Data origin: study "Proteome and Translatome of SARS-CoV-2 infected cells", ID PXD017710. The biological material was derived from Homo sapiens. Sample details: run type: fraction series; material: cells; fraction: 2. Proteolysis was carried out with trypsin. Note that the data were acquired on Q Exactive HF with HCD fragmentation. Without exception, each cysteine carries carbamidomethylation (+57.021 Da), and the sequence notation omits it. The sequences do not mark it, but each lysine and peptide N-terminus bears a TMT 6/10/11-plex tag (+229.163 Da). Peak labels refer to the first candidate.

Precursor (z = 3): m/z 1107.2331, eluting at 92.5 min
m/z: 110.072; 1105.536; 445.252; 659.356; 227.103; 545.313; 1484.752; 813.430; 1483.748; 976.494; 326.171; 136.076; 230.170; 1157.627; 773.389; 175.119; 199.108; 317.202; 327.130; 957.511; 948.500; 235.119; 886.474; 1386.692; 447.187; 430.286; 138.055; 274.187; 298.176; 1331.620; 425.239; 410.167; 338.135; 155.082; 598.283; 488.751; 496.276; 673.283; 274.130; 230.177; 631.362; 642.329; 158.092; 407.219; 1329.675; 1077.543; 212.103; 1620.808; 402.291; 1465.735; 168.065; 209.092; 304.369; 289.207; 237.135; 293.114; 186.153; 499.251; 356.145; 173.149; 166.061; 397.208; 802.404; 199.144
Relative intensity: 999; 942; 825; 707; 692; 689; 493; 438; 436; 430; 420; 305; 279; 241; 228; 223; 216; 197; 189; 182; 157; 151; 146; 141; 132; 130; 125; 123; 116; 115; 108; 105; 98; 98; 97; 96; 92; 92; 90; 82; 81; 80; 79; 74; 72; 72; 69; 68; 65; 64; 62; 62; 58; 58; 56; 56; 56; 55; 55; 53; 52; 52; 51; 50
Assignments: 175.119 = y1; 274.187 = y2; 445.252 = y4; 773.389 = y8; 886.474 = y9; 957.511 = y10; 1157.627 = y12; 1329.675 = y14; 1386.692 = y15; 1483.748 = y16; 1620.808 = y17; 317.202 = b1; 430.286 = b2; 545.313 = b3; 659.356 = b4; 813.430 = b6; 976.494 = b7; 1105.536 = b8; 1331.620 = b10; 158.092 = y1-NH3; 1465.735 = y16-H2O; 642.329 = b4-NH3; 289.207 = a1; 402.291 = a2; 631.362 = a4; 948.500 = a7; 1077.543 = a8; 155.082 = internal PG; 199.108 = internal EP-CO; 199.144 = internal VV; 209.092 = internal EP-H2O; 212.103 = internal NP; 227.103 = internal EP; 235.119 = internal HP; 237.135 = internal VH; 293.114 = internal YE; 326.171 = internal PEV; 327.130 = internal DNP; 338.135 = internal EPE-H2O; 356.145 = internal EPE; 425.239 = internal PEVV; 447.187 = internal PGYE; 496.276 = internal PEVVA; 673.283 = internal PGYEPE; 110.072 = imm(H); 136.076 = imm(Y); 230.170 = whole tag; 1484.752 = y16 iso1
Suggested sequence: SIDNPGYEPEVVAVHPGGDTVAIGGVDGNVR
Certainty: more likely than not, 70%
Next best: SIDNPGYEPEVVAVHPGGDTVAIGVGDGNVR - less likely, 25%
Two adjacent residues could be the other way round.
Precursor neutral mass: 3318.677 Da